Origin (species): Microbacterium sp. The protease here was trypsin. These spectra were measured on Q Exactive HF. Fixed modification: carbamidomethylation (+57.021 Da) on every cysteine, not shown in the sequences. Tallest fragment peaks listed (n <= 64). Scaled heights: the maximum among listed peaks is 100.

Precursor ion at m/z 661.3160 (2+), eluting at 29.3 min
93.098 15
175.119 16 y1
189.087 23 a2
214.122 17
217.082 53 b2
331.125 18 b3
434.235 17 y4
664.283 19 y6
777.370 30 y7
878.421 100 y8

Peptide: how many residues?
Residues: 12.

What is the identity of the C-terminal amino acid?
R (arginine).

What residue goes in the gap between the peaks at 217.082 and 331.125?
For a gap of 114.043, the match is asparagine (N), with residue mass 114.043.

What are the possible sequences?
SENLTIDDSATR
Probability: 99%
Not ruled out: -

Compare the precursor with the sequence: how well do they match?
theoretical_mz=661.3151; error=+1.3 ppm.

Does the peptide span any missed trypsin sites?
No, none.

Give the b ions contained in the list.
b2 and b3.